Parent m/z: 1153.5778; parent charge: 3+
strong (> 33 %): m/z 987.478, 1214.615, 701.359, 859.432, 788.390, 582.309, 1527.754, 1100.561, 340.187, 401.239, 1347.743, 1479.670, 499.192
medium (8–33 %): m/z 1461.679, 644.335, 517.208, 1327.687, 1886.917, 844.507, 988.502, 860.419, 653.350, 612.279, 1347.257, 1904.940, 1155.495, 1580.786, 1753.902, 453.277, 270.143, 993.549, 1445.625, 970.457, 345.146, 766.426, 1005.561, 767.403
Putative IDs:
#1 LTSETFAEDDLSGIPELIEAINLQASGPTEAAR, 90%
Calculated mass: 3457.7100 Da | Mass error: +0.4 ppm | Bonds covered: 11 of 32 | Protein's organism: Sordaria macrospora | Neutral mass: 3457.712 Da | Order not fixed by the main ion series: L1-I14, P15-E16, E19-A20, P28-R33
Fragment ions: 644.335 y6, 701.359 y7 +G, 788.390 y8 +S, 859.432 y9 +A, 987.478 y10 +Q, 1100.561 y11 +L, 1214.615 y12 +N, 1327.687 y13 +I, 1527.754 y15 +EA, 1753.902 y17 +LI, 1479.670 b14, 970.457 y10-NH3, 1461.679 b14-H2O, 340.187 internal IPE, 582.309 internal PELIE, 653.350 internal PELIEA

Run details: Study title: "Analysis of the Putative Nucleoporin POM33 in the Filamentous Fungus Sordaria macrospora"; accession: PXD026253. Origin (species): Sordaria macrospora. Conditions of this sample: material: mycelium; medium: biomalt maize medium (BMM), liquid; time: 3 days growth; extract: anti-TagRFP-T pulldown, in-gel tryptic digest. Digestion protease: trypsin. The data come from Q Exactive HF. The software merged each recognised isotope cluster into one peak at charge 1.